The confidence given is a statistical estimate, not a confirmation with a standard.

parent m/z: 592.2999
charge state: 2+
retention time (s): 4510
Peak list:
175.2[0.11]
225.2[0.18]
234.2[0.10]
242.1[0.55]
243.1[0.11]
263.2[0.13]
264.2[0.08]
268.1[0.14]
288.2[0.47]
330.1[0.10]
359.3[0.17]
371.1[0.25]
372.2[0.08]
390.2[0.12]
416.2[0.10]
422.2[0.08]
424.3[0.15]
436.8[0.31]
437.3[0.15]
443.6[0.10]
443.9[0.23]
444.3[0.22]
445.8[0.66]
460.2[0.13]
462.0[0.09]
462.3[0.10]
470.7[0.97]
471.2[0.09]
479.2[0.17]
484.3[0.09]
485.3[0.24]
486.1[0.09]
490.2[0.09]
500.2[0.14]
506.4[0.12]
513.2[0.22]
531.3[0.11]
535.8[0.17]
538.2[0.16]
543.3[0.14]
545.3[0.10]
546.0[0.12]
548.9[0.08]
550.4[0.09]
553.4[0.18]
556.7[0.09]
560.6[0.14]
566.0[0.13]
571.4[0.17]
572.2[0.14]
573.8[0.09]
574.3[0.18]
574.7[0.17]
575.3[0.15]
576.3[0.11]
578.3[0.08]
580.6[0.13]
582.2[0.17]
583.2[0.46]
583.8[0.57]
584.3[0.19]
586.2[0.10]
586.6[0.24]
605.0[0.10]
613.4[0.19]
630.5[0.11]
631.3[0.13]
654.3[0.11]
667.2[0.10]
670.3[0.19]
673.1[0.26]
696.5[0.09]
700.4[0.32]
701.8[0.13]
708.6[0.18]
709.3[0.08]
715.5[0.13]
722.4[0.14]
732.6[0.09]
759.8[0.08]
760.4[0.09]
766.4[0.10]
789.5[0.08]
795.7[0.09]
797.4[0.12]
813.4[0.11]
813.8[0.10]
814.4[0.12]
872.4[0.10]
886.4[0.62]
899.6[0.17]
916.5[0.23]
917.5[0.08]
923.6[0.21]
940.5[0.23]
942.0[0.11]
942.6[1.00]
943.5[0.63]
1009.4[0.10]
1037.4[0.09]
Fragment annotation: 424.3 is y3 +NYK, 553.4 is y4 +E, 700.4 is y5 +F, 813.4 is y6 +L, 942.6 is y7 +E, 242.1 is b2 +LQ, 371.1 is b3 +E, 484.3 is b4 +L, 631.3 is b5 +F, 760.4 is b6 +E, 1037.4 is b8 +NY, 225.2 is b2-NH3, 613.4 is b5-H2O, 583.2 is parent-H2O++, 372.2 is b3 isotope, 943.5 is y7 isotope
Candidate: LQELFENYK
Certainty: 99%
Other possibilities: none found
Modified residues: none
Mass error: -5.8 ppm
Intensity explained: 24%
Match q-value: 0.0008
Source protein: Acyltransferase (AB1Y20_002910, A0AB34JBY2)
Residues: 310-318
Species: Prymnesium parvum
Measured neutral mass: 1182.585 Da
Order taken from the database: L1-Q2, N7-Y8

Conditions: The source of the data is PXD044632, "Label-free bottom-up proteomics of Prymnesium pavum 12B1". Sample source (organism): Prymnesium parvum. Experimental condition: strain: 12B1; material: lyophilized cell pellet; extract: tryptic peptides (urea/SDS lysate). enzyme=trypsin. The spectra come from Orbitrap Fusion, and fragmentation was by CID. The fragment scans are low resolution (about ±0.5 m/z).